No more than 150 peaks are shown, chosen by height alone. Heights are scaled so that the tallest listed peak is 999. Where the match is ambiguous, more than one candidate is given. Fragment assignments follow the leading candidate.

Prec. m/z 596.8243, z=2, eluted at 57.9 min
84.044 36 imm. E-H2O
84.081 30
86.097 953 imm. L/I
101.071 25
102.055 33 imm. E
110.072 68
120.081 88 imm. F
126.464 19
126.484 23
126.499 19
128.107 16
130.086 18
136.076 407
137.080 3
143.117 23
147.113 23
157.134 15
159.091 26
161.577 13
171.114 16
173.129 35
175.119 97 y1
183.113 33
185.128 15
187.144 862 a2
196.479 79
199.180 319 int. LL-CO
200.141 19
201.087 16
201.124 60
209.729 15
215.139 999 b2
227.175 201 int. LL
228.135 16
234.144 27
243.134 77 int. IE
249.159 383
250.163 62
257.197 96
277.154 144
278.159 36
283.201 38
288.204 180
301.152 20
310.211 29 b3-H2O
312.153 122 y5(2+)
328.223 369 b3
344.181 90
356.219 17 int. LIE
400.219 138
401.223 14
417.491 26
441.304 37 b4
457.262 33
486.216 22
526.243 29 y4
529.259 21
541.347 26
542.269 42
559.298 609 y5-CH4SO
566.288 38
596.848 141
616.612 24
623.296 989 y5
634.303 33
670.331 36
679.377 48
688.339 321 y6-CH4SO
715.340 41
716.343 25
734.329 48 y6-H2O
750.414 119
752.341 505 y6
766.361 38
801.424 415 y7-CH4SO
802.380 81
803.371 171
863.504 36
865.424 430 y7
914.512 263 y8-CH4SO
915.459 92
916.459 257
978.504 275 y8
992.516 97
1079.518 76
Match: TLLIEPGM(+15.99)FR
Match confidence: 99%
Next best: -
Elemental formula: C54H89N13O15S
Calculated monoisotopic mass: 1191.6322 Da
Matched intensity: 68%
Bond coverage: 6 of 9
Organism: Sordaria macrospora
Measured neutral mass: 1191.634 Da

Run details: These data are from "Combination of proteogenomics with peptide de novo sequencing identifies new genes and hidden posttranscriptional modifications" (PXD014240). Sample from Sordaria macrospora. The sample: strain: R19027 (wild type); genotype: wild type; genome: PRJNA391581; material: mycelium; time: 7 days; medium: BMM liquid medium; method: trypsin digestion, pH 8. Protein cleavage by trypsin.